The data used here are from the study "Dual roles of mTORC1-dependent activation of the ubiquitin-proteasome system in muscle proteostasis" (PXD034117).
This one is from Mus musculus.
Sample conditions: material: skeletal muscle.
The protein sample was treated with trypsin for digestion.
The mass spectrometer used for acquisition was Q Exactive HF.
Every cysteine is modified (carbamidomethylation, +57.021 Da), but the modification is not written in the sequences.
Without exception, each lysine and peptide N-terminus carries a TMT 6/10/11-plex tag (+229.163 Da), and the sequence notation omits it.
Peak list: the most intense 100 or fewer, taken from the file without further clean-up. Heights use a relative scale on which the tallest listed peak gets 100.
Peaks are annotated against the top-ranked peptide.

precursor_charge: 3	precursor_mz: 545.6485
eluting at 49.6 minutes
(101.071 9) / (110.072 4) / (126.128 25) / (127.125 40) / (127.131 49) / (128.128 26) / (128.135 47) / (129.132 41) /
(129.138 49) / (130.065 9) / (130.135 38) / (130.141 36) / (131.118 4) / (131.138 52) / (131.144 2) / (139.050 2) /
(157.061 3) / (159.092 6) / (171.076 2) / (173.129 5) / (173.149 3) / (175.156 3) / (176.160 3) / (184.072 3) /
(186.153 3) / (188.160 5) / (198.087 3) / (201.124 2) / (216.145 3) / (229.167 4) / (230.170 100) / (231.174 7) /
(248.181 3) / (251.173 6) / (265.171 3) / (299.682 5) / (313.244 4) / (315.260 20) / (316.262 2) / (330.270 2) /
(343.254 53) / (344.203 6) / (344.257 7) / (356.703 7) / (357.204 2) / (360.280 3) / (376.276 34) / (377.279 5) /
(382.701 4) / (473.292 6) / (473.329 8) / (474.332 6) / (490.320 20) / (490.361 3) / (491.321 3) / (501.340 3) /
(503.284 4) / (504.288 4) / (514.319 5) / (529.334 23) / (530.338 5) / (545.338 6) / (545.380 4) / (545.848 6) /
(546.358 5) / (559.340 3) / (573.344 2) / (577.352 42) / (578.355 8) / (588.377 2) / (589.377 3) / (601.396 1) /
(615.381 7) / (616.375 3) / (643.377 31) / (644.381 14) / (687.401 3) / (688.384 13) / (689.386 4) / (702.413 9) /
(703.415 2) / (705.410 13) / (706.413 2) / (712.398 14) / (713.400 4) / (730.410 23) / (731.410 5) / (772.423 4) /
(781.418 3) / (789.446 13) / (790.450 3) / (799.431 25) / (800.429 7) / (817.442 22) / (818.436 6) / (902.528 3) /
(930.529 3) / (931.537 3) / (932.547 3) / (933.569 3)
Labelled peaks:
* 101.071 = Imm-Q
* 126.128 = reporter
* 127.125 = reporter
* 127.131 = reporter
* 128.128 = reporter
* 128.135 = reporter
* 129.132 = reporter
* 129.138 = reporter
* 130.135 = reporter
* 130.141 = reporter
* 131.138 = reporter
* 131.144 = reporter
* 159.092 = Imm-W
* 173.129 = internal-SL-CO
* 201.124 = internal-SL
* 230.170 = intact tag
* 231.174 = intact tag M+1
* 315.260 = a1
* 316.262 = a1 M+1
* 343.254 = b1
* 344.203 = y4-H2O++
* 344.257 = b1 M+1
* 376.276 = y1
* 377.279 = y1 M+1
* 473.292 = y2-NH3
* 490.320 = y2
* 491.321 = y2 M+1
* 501.340 = a2
* 529.334 = b2
* 530.338 = b2 M+1
* 559.340 = y3-H2O
* 577.352 = y3
* 578.355 = y3 M+1
* 615.381 = a3
* 643.377 = b3
* 644.381 = b3 M+1
* 687.401 = y4-H2O
* 688.384 = y4-NH3
* 689.386 = y4-NH3 M+1
* 702.413 = a4
* 703.415 = a4 M+1
* 705.410 = y4
* 706.413 = y4 M+1
* 712.398 = b4-H2O
* 713.400 = b4-H2O M+1
* 730.410 = b4
* 731.410 = b4 M+1
* 789.446 = a5
* 790.450 = a5 M+1
* 799.431 = b5-H2O
* 800.429 = b5-H2O M+1
* 817.442 = b5
* 902.528 = a6
* 930.529 = b6
* 931.537 = b6 M+1
* 932.547 = b6 M+2
First choice: IWNSSLQSNK, probability 99%
Modified residues: only the fixed ones
Elemental formula: C67[13C]8H121N17[15N]2O21
Calculated mass: 1633.9194 Da
Matched intensity: 86%
Cleavages seen: 9 of 9
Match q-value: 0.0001
Protein match: Carnitine O-acetyltransferase (Crat, P47934)
Observed mass: 1633.924 Da